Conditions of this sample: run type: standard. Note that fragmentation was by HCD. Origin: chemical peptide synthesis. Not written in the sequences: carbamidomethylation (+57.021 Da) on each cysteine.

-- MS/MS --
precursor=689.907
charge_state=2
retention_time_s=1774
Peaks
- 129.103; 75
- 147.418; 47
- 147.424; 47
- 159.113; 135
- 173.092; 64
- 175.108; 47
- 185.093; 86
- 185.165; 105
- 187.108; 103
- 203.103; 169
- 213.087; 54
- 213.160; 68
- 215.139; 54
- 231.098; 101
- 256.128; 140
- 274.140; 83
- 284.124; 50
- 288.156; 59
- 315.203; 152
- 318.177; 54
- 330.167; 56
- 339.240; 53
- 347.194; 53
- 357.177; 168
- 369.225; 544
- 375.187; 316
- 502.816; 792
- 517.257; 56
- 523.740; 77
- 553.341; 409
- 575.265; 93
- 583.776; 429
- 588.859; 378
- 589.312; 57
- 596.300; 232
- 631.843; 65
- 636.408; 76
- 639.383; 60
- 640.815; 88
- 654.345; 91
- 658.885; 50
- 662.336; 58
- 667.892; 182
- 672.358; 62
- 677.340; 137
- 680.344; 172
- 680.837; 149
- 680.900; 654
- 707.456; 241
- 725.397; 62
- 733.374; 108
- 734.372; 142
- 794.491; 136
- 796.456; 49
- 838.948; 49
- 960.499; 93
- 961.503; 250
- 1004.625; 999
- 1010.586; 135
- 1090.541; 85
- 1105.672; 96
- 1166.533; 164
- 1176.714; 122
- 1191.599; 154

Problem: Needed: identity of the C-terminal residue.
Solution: Arginine, R.

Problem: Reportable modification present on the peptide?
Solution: No, there is none to report.

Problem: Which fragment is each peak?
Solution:
369.225  y3
707.456  y6
794.491  y7
1004.625  y9
502.816  y9++
1105.672  y10
553.341  y10++
1176.714  y11
588.859  y11++
639.383  y12++
203.103  b2
274.140  b3
375.187  b4
672.358  b7
1010.586  b10
185.093  b2-H2O
256.128  b3-H2O
357.177  b4-H2O
654.345  b7-H2O
175.108  a2
347.194  a4
680.900  precursor-H2O++
173.092  int(TA)
339.240  int(PLK)
636.408  int(PLSPLK)

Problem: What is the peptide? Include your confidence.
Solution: TTATPLSPLKPPR
Certainty: 0.99